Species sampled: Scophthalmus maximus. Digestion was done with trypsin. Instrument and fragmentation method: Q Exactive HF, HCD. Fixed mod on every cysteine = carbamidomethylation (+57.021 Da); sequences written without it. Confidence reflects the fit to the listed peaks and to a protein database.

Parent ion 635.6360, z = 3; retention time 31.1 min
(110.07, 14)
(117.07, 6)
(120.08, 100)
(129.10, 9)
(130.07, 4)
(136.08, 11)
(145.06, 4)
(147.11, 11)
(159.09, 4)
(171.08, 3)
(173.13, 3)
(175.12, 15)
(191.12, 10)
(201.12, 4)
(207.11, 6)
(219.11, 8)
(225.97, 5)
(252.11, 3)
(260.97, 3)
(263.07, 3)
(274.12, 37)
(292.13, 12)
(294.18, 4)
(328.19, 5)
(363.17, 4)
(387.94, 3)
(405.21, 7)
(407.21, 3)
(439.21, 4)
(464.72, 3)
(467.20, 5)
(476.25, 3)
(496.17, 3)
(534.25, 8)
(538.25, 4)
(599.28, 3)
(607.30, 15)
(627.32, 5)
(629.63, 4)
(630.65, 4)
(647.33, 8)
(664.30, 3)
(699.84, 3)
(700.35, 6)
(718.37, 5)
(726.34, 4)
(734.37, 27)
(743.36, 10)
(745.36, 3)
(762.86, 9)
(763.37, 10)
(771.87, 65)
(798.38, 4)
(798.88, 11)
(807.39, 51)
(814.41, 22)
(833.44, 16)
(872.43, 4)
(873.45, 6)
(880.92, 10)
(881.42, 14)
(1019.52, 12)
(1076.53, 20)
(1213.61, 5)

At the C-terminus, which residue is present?
R, that is, arginine.

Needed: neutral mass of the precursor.
1903.886 Da, calculated as (m/z − 1.00728) × 3.

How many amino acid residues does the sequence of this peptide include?
Residue count: 18.

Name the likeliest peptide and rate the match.
GSFAGSANHGWVSLETER
ID confidence: near certain
Competing matches: none found

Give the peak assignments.
- 110.07: imm(H)
- 117.07: a2
- 120.08: imm(F)
- 145.06: b2
- 159.09: imm(W)
- 173.13: SL-CO internal
- 175.12: y1
- 191.12: FA-CO internal
- 201.12: SL internal
- 219.11: FA internal
- 252.11: NH internal
- 274.12: b3-H2O
- 292.13: b3
- 363.17: b4
- 405.21: y3
- 534.25: y4
- 607.30: y10²⁺
- 629.63: precursor-H2O³⁺
- 647.33: y5
- 699.84: y12²⁺
- 734.37: y6
- 743.36: y13²⁺
- 762.86: y14-H2O²⁺
- 763.37: y14-NH3²⁺
- 771.87: y14²⁺
- 798.38: y15-H2O²⁺
- 798.88: y15-NH3²⁺
- 807.39: y15²⁺
- 833.44: y7
- 880.92: y16²⁺
- 881.42: y16²⁺ iso1
- 1019.52: y8
- 1076.53: y9
- 1213.61: y10

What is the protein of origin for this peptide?
Putative UPF0676 protein C1494.01-like isoform 3 (SMAX5B_018843, A0A2U9BVV3), residues 76 to 93; the same sequence is also encoded elsewhere (other genes: 1).

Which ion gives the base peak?
m/z 120.08 corresponds to imm(F), i.e. the immonium ion of phenylalanine.